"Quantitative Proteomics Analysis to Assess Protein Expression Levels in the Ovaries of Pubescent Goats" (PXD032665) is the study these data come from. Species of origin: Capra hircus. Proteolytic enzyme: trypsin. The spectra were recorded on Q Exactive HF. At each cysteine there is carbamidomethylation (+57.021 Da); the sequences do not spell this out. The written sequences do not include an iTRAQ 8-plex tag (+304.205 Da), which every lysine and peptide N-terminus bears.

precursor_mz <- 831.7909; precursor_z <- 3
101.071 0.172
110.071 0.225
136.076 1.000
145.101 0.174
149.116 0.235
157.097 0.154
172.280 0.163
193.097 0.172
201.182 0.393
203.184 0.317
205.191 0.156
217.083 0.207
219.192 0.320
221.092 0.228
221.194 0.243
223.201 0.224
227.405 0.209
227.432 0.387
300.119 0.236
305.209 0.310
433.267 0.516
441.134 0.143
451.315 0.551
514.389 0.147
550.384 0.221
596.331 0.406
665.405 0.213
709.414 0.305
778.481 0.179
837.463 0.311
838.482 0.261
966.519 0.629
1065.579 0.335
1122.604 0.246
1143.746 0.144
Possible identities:
  QYLQEVGYTDTILDVK (99%)
Modifications: only the fixed ones
Molecular formula: C99[13C]14H181N25[15N]2O35
Calculated mass: 2492.3624 Da
Explained intensity: 57%
Bonds covered: 10 of 15
Neutral mass: 2492.351 Da
Matched peaks:
- 101.07: imm Q
- 136.08: imm Y
- 157.10: int(VG)
- 193.10: int(GY-28)
- 221.09: int(GY)
- 305.21: tag ion
- 433.27: b1
- 451.32: y1
- 550.38: y2
- 596.33: b2
- 665.41: y3
- 709.41: b3
- 837.46: b4
- 966.52: b5
- 1065.58: b6
- 1122.60: b7